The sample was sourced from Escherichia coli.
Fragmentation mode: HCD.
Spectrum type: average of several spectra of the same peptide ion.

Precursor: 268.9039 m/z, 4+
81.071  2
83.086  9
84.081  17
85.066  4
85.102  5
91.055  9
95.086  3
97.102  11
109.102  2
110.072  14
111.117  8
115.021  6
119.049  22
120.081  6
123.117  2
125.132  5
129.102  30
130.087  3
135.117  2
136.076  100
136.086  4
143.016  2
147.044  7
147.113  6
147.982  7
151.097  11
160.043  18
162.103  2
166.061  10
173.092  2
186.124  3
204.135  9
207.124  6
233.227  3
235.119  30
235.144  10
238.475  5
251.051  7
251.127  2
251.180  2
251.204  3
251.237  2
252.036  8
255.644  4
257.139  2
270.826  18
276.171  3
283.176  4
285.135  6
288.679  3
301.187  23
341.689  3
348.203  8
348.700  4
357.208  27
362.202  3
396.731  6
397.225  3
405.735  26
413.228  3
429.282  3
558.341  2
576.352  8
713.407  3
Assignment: YVPHFKPGK
ID confidence: 0.99
Molecular formula: C53H77N13O11
Theoretical neutral mass: 1071.5866 Da
Bond coverage: 7 of 8
Residues the ladder does not order: Y1-V2
Fragment assignments:
136.076	imm Y
129.102	y1-H2O
235.119	internal PH
357.208	y6++
405.735	y7++
301.187	y3
270.826	y7+++
84.081	imm K-NH3
110.072	imm H
151.097	y3++
235.144	a2
204.135	y2
576.352	y5
285.135	internal HF
207.124	internal PH-CO
147.113	y1
120.081	imm F
238.475	y6+++
283.176	y3-H2O
130.087	y1-NH3
276.171	internal FK
713.407	y6
413.228	internal HFK
397.225	y7-NH3++
429.282	y4
186.124	y2-H2O
288.679	y5++
257.139	internal HF-CO